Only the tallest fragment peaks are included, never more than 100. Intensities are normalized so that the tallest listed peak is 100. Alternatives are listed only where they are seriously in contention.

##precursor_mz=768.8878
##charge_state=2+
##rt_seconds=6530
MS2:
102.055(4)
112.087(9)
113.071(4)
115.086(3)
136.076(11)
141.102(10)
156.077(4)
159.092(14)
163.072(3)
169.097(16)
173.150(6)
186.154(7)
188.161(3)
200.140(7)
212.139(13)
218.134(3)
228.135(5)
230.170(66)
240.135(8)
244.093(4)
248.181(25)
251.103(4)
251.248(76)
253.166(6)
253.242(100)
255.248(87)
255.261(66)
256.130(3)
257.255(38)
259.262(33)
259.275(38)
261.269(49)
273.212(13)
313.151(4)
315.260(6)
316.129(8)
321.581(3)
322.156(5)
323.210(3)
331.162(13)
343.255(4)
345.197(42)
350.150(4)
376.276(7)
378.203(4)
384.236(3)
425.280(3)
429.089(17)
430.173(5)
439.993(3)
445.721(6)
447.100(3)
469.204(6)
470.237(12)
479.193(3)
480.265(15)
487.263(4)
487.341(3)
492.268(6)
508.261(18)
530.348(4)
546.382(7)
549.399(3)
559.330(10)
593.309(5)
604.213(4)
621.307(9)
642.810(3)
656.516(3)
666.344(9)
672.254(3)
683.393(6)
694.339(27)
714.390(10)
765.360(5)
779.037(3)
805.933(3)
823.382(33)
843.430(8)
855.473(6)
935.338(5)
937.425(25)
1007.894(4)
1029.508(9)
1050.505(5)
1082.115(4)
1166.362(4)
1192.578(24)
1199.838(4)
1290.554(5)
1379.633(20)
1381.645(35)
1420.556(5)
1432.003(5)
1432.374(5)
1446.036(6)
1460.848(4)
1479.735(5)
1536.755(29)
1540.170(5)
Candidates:
1. [TMT6plex]-DYWENIRPASG (prob. 99%)
Modifications: a TMT 6/10/11-plex tag on the N-terminus | Calculated mass: 1535.7571 Da | Precursor mass error: +2.5 ppm | Intensity explained: 31% | Backbone bonds with an ion: 8 of 10 | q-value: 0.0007 | Residues whose order the peaks leave open: P8-A9, S10-G11
Identified fragments:
  102.055 Imm-E
  112.087 Imm-R-NH3
  136.076 Imm-Y
  159.092 Imm-W
  163.072 y2
  230.170 intact tag
  256.130 internal-PAS
  313.151 y4-H2O
  331.162 y4
  345.197 b1
  384.236 internal-NIR
  430.173 internal-WEN
  470.237 y5-NH3
  479.193 internal-YWE
  480.265 a2
  487.263 y5
  508.261 b2
  666.344 a3
  694.339 b3
  714.390 y7
  823.382 b4
  843.430 y8
  937.425 b5
  1029.508 y9
  1050.505 b6
  1192.578 y10
  1536.755 precursor

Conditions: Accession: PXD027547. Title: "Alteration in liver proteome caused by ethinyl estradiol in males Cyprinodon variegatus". The sample comes from Cyprinodon variegatus. Conditions of this sample: run type: fraction series; material: liver; sex: male; TMT mix: 5 ethinyl estradiol 100 ng/L pools and 5 solvent control (DMSO) pools; time: 7 days exposure. For digestion, trypsin was used. Instrument for these spectra: LTQ Orbitrap Elite.